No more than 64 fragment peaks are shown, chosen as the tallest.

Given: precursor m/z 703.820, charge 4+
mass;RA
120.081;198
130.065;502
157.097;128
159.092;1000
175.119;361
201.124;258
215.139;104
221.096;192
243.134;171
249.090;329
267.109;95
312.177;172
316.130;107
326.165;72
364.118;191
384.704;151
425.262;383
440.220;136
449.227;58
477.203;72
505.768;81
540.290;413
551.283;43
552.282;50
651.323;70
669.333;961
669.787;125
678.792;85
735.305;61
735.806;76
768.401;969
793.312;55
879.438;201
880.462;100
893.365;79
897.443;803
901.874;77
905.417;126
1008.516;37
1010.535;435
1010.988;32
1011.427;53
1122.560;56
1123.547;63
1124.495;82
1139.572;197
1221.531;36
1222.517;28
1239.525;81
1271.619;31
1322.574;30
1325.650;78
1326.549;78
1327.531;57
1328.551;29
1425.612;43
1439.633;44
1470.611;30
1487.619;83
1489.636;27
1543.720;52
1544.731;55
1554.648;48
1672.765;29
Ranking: {"M(ox)TDLSDNPIHESMWELEVEDLHR": 0.99}
Modifications: oxidation on M1
Theoretical neutral mass: 2811.2480 Da
Intensity explained: 82%
Bond coverage: 18 of 22
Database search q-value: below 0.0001
Neutral mass: 2811.251 Da
Order taken from the database: M1-T2, S5-N7, P8-I9
Labelled peaks: 159.092 imm(W), 175.119 y(1), 201.124 int(LS), 215.139 int(EL-CO), 221.096 a(2), 243.134 int(EL), 249.090 b(2), 267.109 int(HE), 312.177 y(2), 316.130 int(WE), 326.165 y(5)-H2O²⁺, 364.118 b(3), 384.704 y(6)²⁺, 425.262 y(3), 440.220 y(7)-H2O²⁺, 449.227 y(7)²⁺, 477.203 b(4), 505.768 y(8)²⁺, 540.290 y(4), 651.323 y(5)-H2O, 669.333 y(5), 669.787 b(12)-H2O²⁺, 678.792 b(12)²⁺, 735.305 b(13)-H2O²⁺, 735.806 b(13)-NH3²⁺, 768.401 y(6), 793.312 b(7), 879.438 y(7)-H2O, 893.365 b(15)-NH3²⁺, 897.443 y(7), 901.874 b(15)²⁺, 905.417 y(14)²⁺, 1010.535 y(8), 1139.572 y(9), 1325.650 y(10), 1487.619 b(13), 1543.720 y(12), 1544.731 y(12) M+1, 1672.765 y(13)

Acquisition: Organism: Homo sapiens. Recorded for this sample: strain: MDA-MB-231; material: cell lysate; extract: RNA pull-down with biotinylated antisense probe, on-bead tryptic digest. Proteins were digested with trypsin. The measurements used Orbitrap Exploris 480 as the mass spectrometer and HCD for fragmentation.